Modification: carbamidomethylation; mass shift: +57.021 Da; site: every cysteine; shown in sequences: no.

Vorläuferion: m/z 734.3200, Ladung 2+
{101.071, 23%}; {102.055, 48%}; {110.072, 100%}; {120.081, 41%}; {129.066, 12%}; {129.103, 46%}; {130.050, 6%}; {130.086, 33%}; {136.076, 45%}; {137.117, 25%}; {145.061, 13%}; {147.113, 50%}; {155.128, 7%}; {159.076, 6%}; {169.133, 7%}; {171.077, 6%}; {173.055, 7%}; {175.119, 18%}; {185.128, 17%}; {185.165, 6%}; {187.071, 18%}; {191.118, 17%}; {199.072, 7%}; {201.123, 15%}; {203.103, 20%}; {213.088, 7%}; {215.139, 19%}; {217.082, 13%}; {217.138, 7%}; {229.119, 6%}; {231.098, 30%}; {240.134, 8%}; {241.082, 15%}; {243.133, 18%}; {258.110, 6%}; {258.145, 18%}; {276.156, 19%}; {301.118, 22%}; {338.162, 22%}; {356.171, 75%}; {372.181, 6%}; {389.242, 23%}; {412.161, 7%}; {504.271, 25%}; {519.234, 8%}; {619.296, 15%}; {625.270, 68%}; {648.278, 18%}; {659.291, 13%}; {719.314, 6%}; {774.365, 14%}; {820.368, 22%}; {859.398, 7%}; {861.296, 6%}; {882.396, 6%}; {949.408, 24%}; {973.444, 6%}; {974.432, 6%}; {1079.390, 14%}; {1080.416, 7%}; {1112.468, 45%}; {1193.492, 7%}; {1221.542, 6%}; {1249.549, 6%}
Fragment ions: 110.07 -> imm. H | 356.17 -> b3 | 625.27 -> y10(2+) | 147.11 -> y1 | 102.06 -> imm. E | 129.10 -> y1-H2O | 1112.47 -> y9 | 136.08 -> imm. Y | 120.08 -> imm. F | 130.09 -> y1-NH3 | 504.27 -> y4 | 949.41 -> y8 | 389.24 -> y3 | 820.37 -> y7 | 338.16 -> b3-H2O | 215.14 -> LE-CO internal | 276.16 -> y2 | 243.13 -> LE internal | 258.15 -> y2-H2O | 648.28 -> b5 | 191.12 -> a2 | 619.30 -> y5 | 201.12 -> DL-CO internal | 1079.39 -> b9 | 217.08 -> ES internal | 519.23 -> b4 | 199.07 -> ES-H2O internal | 229.12 -> DL internal | 1249.55 -> y10
Putative peptide: AFHYESNN[Deamidated]DLEK
Reliability: very likely, 95%
Could also be: none close
Theoretical neutral mass: 1466.6314 Da | Error: -4.0 ppm | Share of listed intensity explained: 69% | Backbone bonds with an ion: 9 of 11 | From protein: Rho GTPase-activating protein 45 (ARHGAP45, Q92619) | Measured neutral mass: 1466.625 Da

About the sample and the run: Sample source (organism): Homo sapiens. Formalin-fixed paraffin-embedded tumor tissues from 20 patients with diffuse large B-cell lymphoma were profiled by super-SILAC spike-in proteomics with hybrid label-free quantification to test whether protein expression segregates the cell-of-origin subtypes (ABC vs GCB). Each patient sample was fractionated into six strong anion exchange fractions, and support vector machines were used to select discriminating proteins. Recorded for this sample: material: formalin-fixed paraffin-embedded tumor tissue; clinical group: diffuse large B-cell lymphoma; mixed: patient tumor and super-SILAC cell line standard; extract: tryptic peptides, strong anion exchange fractionation. The digesting enzyme was trypsin. The peptide ions were fragmented by HCD.